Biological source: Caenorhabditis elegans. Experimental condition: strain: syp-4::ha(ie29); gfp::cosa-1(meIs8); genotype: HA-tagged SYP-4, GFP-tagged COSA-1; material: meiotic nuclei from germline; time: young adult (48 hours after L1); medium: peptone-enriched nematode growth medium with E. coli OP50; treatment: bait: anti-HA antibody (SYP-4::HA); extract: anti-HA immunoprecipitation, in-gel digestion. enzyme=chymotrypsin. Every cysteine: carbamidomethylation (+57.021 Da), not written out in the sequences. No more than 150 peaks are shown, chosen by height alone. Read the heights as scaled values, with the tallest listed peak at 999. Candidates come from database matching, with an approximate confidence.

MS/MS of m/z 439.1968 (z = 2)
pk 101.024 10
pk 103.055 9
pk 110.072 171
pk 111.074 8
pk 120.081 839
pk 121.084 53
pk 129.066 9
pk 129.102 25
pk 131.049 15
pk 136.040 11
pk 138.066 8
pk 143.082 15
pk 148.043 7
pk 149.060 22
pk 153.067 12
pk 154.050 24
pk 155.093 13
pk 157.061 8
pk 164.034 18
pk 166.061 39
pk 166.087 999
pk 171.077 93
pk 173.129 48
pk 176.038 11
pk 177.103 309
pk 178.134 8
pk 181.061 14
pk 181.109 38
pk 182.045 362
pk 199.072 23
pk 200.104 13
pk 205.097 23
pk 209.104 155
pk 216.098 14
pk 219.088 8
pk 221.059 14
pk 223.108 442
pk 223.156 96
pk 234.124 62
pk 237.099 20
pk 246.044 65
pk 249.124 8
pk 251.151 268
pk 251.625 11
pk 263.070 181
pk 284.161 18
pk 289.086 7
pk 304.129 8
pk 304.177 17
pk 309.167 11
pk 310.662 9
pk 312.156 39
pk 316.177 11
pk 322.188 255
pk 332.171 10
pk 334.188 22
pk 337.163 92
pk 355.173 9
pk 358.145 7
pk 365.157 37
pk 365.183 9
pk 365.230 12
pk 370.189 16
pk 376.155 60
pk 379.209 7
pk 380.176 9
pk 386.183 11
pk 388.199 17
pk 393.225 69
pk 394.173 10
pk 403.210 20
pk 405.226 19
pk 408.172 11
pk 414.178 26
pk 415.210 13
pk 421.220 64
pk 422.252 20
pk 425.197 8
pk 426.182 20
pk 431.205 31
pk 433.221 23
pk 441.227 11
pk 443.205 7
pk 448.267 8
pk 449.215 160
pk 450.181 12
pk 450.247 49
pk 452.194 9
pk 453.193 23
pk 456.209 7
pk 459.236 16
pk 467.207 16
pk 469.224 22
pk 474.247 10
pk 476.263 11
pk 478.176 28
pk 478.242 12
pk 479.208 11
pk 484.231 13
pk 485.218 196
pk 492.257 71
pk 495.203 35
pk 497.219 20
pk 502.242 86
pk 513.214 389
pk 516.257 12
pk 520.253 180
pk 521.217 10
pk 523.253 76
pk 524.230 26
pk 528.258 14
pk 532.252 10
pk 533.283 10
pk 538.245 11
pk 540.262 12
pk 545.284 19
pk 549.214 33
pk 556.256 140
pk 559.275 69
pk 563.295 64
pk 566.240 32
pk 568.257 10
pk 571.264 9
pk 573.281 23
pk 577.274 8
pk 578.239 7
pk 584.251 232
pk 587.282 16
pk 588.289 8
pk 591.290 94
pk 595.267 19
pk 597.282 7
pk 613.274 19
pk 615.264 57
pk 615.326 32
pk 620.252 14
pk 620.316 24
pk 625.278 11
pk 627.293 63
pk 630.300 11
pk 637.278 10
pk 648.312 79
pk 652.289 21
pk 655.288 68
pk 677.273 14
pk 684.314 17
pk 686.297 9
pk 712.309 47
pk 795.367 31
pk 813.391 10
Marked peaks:
110.072: imm H
111.074: imm H iso1
120.081: imm F
121.084: imm F iso1
129.066: int AG
143.082: int AA
166.087: y1
181.109: int HA-CO
199.072: b2-CH4SO
200.104: int AAG
205.097: y2-H2O
209.104: int HA
223.108: y2
223.156: int LH-CO
251.151: int LH
251.625: y5++
263.070: b2
312.156: b3-CH4SO
322.188: int LHA
337.163: int HAAG
358.145: b3-H2O
365.183: y4
376.155: b3
393.225: int LHAA
449.215: b4-CH4SO
469.224: int M[Oxidation]LHA
485.218: a4
495.203: b4-H2O
502.242: y5
513.214: b4
520.253: b5-CH4SO
556.256: a5
566.240: b5-H2O
584.251: b5
591.290: b6-CH4SO
615.326: y6
627.293: a6
637.278: b6-H2O
648.312: b7-CH4SO
655.288: b6
684.314: a7
712.309: b7
Suggested sequence: DM[Oxidation]LHAAGF
Conf.: secure, 99%
Runners-up: nothing close
Elemental formula: C38H56N10O12S
Theoretical neutral mass: 876.3800 Da
Precursor error: -1.1 ppm
Matched intensity: 67%
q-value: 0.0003
Source protein: Cytochrome b-c1 complex subunit 1, mitochondrial (ucr-1, P98080)